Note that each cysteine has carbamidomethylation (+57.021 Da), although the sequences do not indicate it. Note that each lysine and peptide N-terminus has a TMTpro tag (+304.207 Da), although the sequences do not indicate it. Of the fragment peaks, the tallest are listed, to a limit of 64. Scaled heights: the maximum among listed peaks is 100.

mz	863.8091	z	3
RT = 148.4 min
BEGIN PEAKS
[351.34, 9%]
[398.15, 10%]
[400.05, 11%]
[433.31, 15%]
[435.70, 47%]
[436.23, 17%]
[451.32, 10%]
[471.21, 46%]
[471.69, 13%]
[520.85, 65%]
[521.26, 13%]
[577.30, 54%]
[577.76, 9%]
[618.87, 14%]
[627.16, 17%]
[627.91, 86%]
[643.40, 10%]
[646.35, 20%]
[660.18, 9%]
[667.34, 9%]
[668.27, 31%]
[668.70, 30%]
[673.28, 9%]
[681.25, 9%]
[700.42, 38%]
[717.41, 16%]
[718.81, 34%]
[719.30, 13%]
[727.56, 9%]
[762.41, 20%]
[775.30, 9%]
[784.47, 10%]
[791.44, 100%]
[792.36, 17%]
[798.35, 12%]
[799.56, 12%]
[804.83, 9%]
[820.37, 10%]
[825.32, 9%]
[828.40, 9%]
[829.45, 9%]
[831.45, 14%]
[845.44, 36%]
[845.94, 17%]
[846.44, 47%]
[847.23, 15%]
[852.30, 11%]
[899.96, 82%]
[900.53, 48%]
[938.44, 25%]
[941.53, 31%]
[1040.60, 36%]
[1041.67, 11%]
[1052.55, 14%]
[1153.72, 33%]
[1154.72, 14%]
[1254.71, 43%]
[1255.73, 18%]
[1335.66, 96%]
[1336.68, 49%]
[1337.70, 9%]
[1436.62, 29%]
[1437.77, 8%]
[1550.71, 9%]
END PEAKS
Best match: QPIGVAAVITPWNFPSAM[+15.9949]ITR (confidence 99%)
Mods: oxidation on M18 | Elemental formula: C113[13C]7H190N28[15N]2O31S | Precursor mass error: -2.1 ppm | Explained intensity: 60% | Protein match: Succinate-semialdehyde dehydrogenase, mitochondrial (ALDH5A1, P51649) | Precursor neutral mass: 2588.405 Da
Peaks accounted for: y7 = 791.44 | y8 = 938.44 | y9 = 1052.55 | y11 = 1335.66 | y11 2+ = 668.27 | y12 = 1436.62 | y12 2+ = 718.81 | y13 2+ = 775.30 | y14 2+ = 825.32 | b1 = 433.31 | b3 = 643.40 | b4 = 700.42 | b6 2+ = 435.70 | b7 = 941.53 | b8 = 1040.60 | b9 = 1153.72 | b9 2+ = 577.30 | b10 = 1254.71 | b10 2+ = 627.91 | b14 2+ = 899.96 | b10-H2O 2+ = 618.87 | b11-H2O 2+ = 667.34 | y7 isotope = 792.36 | b8 isotope = 1041.67 | b9 isotope = 1154.72 | b10 isotope = 1255.73 | y11 isotope = 1336.68 | y12 isotope = 1437.77

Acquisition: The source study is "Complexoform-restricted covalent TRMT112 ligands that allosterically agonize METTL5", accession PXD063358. Organism: Homo sapiens. Conditions of this sample: strain: Ramos; material: cells; extract: streptavidin enrichment of probe-labelled proteins (protein-directed ABPP); method: TMT multiplex, MS3, Orbitrap; multiplexed conditions: DMSO or competitors FWG-1A, FWG-1B, FWG-2A, FWG-2B (50 µM, 3 h) followed by alkyne probes FWG-3A, FWG-3B, FWG-4A, FWG-4B (10 µM, 1 h); fraction: 04. The protease here was trypsin. MS2 fragmentation method: CID. Fragment m/z values are accurate only to about 0.5.